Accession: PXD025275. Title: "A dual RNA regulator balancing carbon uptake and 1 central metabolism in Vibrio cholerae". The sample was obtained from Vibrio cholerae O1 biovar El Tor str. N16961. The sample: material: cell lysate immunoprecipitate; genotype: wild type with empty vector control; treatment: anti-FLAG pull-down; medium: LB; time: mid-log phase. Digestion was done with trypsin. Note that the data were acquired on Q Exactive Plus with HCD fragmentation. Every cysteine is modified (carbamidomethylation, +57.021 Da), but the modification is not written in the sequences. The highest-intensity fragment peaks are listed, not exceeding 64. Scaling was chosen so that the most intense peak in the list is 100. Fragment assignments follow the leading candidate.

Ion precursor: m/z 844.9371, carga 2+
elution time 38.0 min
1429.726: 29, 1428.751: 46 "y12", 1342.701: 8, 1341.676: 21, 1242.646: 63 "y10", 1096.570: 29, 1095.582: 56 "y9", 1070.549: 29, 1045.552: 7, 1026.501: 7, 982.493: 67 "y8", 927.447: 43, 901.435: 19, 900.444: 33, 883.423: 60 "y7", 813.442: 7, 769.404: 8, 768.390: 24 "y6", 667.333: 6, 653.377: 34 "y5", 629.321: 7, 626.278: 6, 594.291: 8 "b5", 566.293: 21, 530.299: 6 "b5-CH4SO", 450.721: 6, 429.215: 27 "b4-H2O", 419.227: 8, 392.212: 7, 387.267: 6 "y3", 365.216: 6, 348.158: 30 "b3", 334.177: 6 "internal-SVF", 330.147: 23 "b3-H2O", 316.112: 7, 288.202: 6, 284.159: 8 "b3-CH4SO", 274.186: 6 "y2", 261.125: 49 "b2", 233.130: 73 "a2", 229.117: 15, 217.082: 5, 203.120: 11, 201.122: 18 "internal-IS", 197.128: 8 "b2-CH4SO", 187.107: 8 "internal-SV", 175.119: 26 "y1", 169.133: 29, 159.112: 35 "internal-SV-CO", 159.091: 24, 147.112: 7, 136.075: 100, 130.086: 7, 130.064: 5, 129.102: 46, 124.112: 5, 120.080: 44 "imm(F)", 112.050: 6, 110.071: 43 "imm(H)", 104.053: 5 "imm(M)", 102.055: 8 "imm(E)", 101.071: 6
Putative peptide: M[Oxidation]ISVFLVDDHELVR - confident
PTMs: oxidation on M1; Intensity explained: 57%; Bonds covered: 11 of 13; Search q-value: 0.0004; Species: Vibrio cholerae; Measured neutral mass: 1687.860 Da